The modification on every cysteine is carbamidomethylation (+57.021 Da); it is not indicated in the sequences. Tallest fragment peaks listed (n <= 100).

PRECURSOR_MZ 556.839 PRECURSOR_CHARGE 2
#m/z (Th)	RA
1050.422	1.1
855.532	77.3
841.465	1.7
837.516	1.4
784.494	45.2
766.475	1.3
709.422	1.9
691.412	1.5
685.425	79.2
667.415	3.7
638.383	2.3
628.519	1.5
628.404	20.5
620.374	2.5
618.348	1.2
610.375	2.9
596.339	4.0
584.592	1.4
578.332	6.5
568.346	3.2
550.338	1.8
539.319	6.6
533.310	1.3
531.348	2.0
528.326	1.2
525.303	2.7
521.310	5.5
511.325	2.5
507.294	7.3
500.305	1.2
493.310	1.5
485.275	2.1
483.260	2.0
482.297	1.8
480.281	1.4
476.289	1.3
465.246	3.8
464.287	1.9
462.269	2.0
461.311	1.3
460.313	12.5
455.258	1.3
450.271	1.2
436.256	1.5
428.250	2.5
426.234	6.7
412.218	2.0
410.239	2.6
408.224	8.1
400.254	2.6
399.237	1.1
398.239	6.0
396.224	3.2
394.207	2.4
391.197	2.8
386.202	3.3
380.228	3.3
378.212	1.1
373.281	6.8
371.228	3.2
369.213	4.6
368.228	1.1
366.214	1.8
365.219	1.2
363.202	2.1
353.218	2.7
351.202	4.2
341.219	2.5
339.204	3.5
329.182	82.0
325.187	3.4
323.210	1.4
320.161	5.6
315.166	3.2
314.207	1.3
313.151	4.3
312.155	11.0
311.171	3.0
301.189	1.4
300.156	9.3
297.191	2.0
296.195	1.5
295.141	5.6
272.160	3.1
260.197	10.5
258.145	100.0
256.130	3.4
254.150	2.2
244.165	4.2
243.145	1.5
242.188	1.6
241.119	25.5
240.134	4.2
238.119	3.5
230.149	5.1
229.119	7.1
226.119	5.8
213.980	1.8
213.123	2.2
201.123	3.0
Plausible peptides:
- GK(lac)AVGPASILK, probability 75%
What each peak is:
201.123 SI internal
226.119 GPA internal
230.149 a2
238.119 PAS-H2O internal
240.134 b2-H2O
241.119 b2-NH3
242.188 y2-H2O
244.165 K(lac)A-CO internal
254.150 VGP internal
256.130 PAS internal
258.145 b2
260.197 y2
272.160 K(lac)A internal
296.195 SIL-H2O internal
301.189 a3
311.171 b3-H2O
312.155 b3-NH3
313.151 GPAS internal
314.207 SIL internal
325.187 AVGP internal
329.182 b3
369.213 PASI internal
371.228 K(lac)AV internal
373.281 y3
400.254 a4
410.239 b4-H2O
428.250 b4
460.313 y4
482.297 PASIL internal
485.275 b5
528.326 y10^2
531.348 y5
628.404 y6
667.415 y7-H2O
685.425 y7
766.475 y8-H2O
784.494 y8
837.516 y9-H2O
855.532 y9

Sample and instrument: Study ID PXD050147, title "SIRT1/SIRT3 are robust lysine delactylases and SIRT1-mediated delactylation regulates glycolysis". Species of origin: Homo sapiens. Recorded for this sample: strain: HepG2; material: cells; health: hepatoblastoma; genotype: SIRT1 knockout; extract: lysine lactylation peptide enrichment (pan anti-Kla). The digestion used trypsin. Note that the data were acquired on Q Exactive HF with HCD fragmentation.